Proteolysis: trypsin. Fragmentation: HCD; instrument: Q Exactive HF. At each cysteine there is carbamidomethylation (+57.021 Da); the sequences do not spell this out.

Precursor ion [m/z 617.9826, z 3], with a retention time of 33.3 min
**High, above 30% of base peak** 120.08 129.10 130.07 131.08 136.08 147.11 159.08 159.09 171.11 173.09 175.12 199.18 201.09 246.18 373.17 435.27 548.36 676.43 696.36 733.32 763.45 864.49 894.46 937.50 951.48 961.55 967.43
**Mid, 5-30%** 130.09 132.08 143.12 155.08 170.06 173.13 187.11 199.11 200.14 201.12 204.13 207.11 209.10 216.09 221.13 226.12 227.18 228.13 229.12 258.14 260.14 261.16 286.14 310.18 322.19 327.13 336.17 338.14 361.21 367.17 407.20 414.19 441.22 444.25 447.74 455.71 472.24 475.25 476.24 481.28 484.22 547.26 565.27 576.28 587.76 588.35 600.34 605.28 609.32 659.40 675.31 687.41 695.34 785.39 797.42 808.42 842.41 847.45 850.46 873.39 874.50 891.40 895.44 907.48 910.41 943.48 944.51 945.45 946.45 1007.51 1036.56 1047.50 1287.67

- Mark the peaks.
  175.12 y1, 322.19 y2, 435.27 y3, 548.36 y4, 763.45 y6, 864.49 y7, 961.55 y8, 481.28 y8^2+, 1287.67 y11, 159.08 b2, 565.27 b6, 891.40 b9, 547.26 b6-H2O, 873.39 b9-H2O, 131.08 a2, 228.13 a3, 286.14 PTS internal, 336.17 PTH internal, 407.20 PTHA internal, 120.08 imm. F

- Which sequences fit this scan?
  GTPTHAPNDPTSQILFR (0.99)